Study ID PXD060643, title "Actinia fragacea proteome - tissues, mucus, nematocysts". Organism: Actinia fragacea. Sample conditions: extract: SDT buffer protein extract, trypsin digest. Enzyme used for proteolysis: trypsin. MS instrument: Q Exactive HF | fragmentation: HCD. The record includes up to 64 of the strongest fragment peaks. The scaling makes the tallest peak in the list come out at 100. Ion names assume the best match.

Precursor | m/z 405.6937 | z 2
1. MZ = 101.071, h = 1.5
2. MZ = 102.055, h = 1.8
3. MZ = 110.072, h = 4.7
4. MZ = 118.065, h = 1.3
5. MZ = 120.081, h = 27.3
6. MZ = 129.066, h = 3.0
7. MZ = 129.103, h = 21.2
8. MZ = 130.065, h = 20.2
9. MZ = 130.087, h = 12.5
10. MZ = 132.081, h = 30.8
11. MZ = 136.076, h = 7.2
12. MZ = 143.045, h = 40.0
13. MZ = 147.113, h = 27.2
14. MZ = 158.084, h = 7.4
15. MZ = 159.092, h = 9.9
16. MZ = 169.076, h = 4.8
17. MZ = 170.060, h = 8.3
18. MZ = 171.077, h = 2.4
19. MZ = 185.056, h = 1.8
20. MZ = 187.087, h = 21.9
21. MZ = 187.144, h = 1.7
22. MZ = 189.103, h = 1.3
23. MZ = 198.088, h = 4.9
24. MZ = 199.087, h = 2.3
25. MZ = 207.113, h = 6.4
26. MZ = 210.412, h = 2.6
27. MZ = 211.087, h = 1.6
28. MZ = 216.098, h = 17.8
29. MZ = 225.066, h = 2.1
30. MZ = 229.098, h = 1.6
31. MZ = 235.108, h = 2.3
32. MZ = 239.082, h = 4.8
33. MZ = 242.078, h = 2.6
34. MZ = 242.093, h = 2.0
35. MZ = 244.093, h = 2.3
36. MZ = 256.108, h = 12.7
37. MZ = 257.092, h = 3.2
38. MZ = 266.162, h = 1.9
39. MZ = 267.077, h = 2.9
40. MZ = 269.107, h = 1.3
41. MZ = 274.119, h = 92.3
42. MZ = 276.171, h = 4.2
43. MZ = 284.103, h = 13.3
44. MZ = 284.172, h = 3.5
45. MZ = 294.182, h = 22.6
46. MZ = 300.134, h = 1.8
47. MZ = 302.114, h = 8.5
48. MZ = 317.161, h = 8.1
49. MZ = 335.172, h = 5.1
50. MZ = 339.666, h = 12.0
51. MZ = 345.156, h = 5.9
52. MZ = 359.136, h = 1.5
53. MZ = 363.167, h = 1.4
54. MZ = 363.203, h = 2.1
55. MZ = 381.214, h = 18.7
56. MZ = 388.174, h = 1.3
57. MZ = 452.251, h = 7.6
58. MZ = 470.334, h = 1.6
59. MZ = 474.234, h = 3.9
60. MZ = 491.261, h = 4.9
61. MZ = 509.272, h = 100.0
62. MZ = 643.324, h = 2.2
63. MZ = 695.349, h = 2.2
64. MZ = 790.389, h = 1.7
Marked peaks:
* 147.113 = y1
* 294.182 = y2
* 381.214 = y3
* 452.251 = y4
* 509.272 = y5
* 695.349 = y6
* 302.114 = b2
* 359.136 = b3
* 129.103 = y1-H2O
* 130.087 = y1-NH3
* 276.171 = y2-H2O
* 363.203 = y3-H2O
* 491.261 = y5-H2O
* 339.666 = y6-NH3++
* 284.103 = b2-H2O
* 274.119 = a2
* 101.071 = int. GA-CO
* 129.066 = int. GA
* 198.088 = int. GAS-H2O
* 207.113 = int. SF-CO
* 216.098 = int. GAS
* 235.108 = int. SF
* 363.167 = int. GASF
* 120.081 = imm(F)
* 159.092 = imm(W)
Candidates, best first:
* DWGASFK (firm, 99%)
PTMs: none; Chemical formula: C38H51N9O11; Monoisotopic mass: 809.3708 Da; Mass error: +2.5 ppm; Share of listed intensity explained: 64%; Bonds covered: 6 of 6; Source protein: EGF and laminin G domain-containing protein-like (LOC116295432, A0A6P8HRT5); Position in protein: 855-861; Observed mass: 809.373 Da; Residues whose order the peaks leave open: none